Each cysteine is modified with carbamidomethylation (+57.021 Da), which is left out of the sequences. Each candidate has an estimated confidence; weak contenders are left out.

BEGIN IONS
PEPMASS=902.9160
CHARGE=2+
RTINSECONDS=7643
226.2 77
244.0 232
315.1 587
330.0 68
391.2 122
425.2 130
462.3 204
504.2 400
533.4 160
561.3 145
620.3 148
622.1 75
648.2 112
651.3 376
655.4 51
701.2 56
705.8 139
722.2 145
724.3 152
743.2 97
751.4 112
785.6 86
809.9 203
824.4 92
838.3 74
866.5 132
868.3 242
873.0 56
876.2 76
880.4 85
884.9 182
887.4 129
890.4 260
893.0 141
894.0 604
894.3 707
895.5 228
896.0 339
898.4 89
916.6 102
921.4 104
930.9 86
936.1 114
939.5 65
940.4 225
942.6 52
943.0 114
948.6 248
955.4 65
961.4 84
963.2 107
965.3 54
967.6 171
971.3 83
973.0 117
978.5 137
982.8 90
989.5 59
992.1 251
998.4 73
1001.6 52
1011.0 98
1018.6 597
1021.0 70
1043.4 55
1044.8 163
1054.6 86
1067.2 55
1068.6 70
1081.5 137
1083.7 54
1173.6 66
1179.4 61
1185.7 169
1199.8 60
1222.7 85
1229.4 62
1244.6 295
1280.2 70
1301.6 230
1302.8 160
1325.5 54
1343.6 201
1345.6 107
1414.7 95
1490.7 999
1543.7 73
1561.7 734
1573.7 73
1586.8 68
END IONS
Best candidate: GVYAIGYNTDMSAFAPK
Reliability: 99%
PTMs: none
Calculated monoisotopic mass: 1803.8502 Da
Error: -18.1 ppm
Intensity explained: 49%
Bonds covered: 11 of 16
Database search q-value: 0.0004
Species: Desulfococcus multivorans
Precursor neutral mass: 1803.817 Da
Order taken from the database: G1-A4, S12-A13, P16-K17
Annotation:
y(2)-18	226.2
y(2)	244.0
y(3)	315.1
b(4)	391.2
y(4)	462.3
b(5)	504.2
y(5) or a(6)	533.4
b(6)	561.3
y(6)	620.3
y(12)(2+)	651.3
b(7)	724.3
y(7)	751.4
b(8)	838.3
y(8)	866.5
precursor-18(2+)	894.3
b(9)-18	921.4
b(9)	939.5
y(9)	967.6
b(10)	1054.6
y(10)	1081.5
b(11)	1185.7
y(11)	1244.6
y(12)	1301.6
y(12) iso1	1302.8
b(13)-18	1325.5
b(13)	1343.6
y(13)	1414.7
b(14)	1490.7
b(15)-18	1543.7
b(15)	1561.7

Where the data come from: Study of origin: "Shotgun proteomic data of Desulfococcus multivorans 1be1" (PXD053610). The biological material was derived from Desulfococcus multivorans DSM 2059. Protease used: trypsin. Instrument of acquisition: Bruker Daltonics amaZon series. The fragment scans are low resolution (about ±0.5 m/z).